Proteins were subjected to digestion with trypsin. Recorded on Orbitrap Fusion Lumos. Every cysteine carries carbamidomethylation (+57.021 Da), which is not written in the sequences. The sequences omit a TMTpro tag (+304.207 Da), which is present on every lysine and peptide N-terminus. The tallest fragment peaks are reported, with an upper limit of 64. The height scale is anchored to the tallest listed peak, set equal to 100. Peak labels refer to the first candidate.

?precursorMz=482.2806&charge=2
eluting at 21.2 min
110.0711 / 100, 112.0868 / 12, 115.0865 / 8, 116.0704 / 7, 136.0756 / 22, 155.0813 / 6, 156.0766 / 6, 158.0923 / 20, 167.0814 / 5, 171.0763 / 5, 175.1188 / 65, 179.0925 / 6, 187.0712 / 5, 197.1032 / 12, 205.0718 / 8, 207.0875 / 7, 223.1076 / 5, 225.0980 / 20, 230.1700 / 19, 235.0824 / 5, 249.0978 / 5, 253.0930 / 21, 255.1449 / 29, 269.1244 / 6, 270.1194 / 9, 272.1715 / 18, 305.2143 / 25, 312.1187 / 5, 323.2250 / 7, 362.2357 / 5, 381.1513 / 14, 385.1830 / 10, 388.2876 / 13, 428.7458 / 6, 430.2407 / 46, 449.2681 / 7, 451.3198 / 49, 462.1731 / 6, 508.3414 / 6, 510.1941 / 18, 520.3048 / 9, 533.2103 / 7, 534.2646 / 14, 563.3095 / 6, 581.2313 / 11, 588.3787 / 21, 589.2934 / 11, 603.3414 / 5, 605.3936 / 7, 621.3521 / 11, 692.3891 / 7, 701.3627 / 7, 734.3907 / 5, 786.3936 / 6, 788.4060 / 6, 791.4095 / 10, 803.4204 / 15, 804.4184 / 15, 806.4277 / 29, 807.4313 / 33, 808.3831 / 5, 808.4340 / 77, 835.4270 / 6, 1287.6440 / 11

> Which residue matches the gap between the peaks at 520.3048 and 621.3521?
The residue mass of threonine (T) is 101.0477, which matches the gap of 101.0473.

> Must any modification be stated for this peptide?
None to report.

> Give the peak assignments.
m/z 112.0868: Imm-R-NH3
m/z 158.0923: y1-NH3
m/z 175.1188: y1
m/z 255.1449: y2-NH3
m/z 272.1715: y2
m/z 305.2143: cleaved tag
m/z 362.2357: b1
m/z 449.2681: b2
m/z 520.3048: b3
m/z 603.3414: b4-H2O
m/z 621.3521: b4
m/z 692.3891: b5

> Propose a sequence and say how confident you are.
GSATAPR, confident

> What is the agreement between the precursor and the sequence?
The m/z should be 482.2808 in theory, so the error is -0.3 ppm.

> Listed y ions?
y1 and y2.

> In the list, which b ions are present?
b1, b2, b3, b4 and b5.